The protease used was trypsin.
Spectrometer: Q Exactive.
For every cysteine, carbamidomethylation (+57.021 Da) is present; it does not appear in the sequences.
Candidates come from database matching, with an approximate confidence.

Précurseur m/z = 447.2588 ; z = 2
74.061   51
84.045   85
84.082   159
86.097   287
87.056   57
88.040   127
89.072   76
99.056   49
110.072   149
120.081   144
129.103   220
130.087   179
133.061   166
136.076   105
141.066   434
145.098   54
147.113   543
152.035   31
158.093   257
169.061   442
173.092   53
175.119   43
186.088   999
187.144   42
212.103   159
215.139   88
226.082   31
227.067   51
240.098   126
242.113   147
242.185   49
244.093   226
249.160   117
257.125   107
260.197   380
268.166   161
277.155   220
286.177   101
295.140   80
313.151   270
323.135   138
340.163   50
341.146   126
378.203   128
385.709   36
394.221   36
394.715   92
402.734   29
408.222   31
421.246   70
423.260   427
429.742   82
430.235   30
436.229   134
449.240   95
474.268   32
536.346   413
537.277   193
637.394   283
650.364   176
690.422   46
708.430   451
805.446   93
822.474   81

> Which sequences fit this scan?
ANATIYLK
Confidence: 99%

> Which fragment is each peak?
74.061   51 [Imm-T]
84.045   85 [unassigned]
84.082   159 [Imm-K-NH3]
86.097   287 [Imm-L/I]
87.056   57 [Imm-N]
88.040   127 [unassigned]
89.072   76 [unassigned]
99.056   49 [unassigned]
110.072   149 [unassigned]
120.081   144 [unassigned]
129.103   220 [y1-H2O]
130.087   179 [y1-NH3]
133.061   166 [unassigned]
136.076   105 [Imm-Y]
141.066   434 [unassigned]
145.098   54 [int. AT-CO]
147.113   543 [y1]
152.035   31 [unassigned]
158.093   257 [a2]
169.061   442 [b2-NH3]
173.092   53 [int. AT]
175.119   43 [unassigned]
186.088   999 [b2]
187.144   42 [int. TI-CO]
212.103   159 [unassigned]
215.139   88 [int. TI]
226.082   31 [unassigned]
227.067   51 [unassigned]
240.098   126 [b3-NH3]
242.113   147 [unassigned]
242.185   49 [y2-H2O]
244.093   226 [unassigned]
249.160   117 [int. IY-CO]
257.125   107 [b3]
260.197   380 [y2]
268.166   161 [int. ATI-H2O]
277.155   220 [int. IY]
286.177   101 [int. ATI]
295.140   80 [unassigned]
313.151   270 [unassigned]
323.135   138 [unassigned]
340.163   50 [b4-H2O]
341.146   126 [b4-NH3]
378.203   128 [int. TIY]
385.709   36 [unassigned]
394.221   36 [unassigned]
394.715   92 [unassigned]
402.734   29 [y7-H2O++]
408.222   31 [unassigned]
421.246   70 [unassigned]
423.260   427 [y3]
429.742   82 [unassigned]
430.235   30 [unassigned]
436.229   134 [unassigned]
449.240   95 [int. ATIY]
474.268   32 [unassigned]
536.346   413 [y4]
537.277   193 [unassigned]
637.394   283 [y5]
650.364   176 [unassigned]
690.422   46 [y6-H2O]
708.430   451 [y6]
805.446   93 [y7-NH3]
822.474   81 [y7]

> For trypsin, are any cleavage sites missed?
It has none.

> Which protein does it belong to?
Protein RecA (recA, Q7N7A6), residues 304 to 311.